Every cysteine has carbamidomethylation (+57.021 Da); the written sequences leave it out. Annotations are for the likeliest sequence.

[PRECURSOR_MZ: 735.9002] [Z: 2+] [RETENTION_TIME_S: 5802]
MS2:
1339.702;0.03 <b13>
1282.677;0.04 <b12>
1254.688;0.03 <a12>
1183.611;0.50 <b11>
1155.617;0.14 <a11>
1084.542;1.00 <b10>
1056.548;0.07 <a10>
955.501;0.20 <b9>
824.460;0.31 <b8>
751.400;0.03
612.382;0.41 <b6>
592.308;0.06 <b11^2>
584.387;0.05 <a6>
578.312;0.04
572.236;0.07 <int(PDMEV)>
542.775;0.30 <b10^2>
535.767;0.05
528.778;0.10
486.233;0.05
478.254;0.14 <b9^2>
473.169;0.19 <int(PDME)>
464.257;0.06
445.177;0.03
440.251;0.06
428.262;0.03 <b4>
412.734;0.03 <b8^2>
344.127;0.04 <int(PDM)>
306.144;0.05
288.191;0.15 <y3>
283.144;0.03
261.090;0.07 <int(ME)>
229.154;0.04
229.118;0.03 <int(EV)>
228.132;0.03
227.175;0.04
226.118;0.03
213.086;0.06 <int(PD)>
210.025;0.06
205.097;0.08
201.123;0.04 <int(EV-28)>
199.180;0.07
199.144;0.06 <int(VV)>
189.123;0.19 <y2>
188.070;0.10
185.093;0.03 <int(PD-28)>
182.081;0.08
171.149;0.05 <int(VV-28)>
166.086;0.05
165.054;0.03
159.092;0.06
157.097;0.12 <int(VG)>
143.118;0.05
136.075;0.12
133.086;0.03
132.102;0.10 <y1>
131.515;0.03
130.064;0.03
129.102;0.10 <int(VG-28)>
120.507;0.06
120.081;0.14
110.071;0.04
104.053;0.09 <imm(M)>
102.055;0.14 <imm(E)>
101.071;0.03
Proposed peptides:
  SALRALPDMEVVGL	0.99
Modified residues: none | Chemical formula: C64H111N17O20S | Monoisotopic mass: 1469.7912 Da | Matched intensity: 74% | Cleavages seen: 8 of 13 | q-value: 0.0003 | Measured neutral mass: 1469.786 Da

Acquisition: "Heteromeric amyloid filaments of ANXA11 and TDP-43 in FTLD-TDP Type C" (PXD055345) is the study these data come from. The sample was prepared from Homo sapiens. Sample conditions: material: prefrontal cortex, sarkosyl-insoluble filament extract; clinical group: FTLD-TDP type C; extract: sarkosyl-insoluble, chymotrypsin digest; fraction: 1. Protease used: chymotrypsin. For these measurements the instrument was Q Exactive Plus and fragmentation was done by HCD.